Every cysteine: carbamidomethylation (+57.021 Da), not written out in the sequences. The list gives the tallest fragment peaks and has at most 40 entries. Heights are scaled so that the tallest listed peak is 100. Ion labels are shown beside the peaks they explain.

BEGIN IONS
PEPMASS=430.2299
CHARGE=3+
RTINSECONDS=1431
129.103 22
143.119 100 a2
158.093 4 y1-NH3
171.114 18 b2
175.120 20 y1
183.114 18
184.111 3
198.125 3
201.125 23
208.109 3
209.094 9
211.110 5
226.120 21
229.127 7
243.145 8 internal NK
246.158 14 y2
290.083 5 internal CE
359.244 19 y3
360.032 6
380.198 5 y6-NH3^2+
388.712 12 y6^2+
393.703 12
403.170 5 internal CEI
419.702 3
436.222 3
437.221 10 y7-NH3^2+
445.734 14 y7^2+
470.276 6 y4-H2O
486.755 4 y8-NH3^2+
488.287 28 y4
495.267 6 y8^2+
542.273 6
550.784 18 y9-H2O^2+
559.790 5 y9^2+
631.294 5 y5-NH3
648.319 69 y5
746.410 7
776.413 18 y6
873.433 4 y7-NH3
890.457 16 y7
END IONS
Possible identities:
#1 GLEVNKCEIAR [confident]
Precursor mass error: +5.7 ppm; Explained intensity: 73%; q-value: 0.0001; From protein: Coronin-1A (Coro1a, O89053); Location: 326-336; Protein's organism: Mus musculus; Measured neutral mass: 1287.668 Da

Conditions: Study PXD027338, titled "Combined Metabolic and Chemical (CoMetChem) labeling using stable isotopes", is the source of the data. The sample is from Mus musculus. Experimental condition: strain: RAW 264.7; material: histones from macrophage cell nuclei; extract: acid extraction, chemical acetylation with 13C4,D6-acetic anhydride, tryptic digest; method: nano-LC-MS/MS, Orbitrap, DDA with inclusion list. Peptides were produced with trypsin as the protease. MS2 fragmentation method: HCD.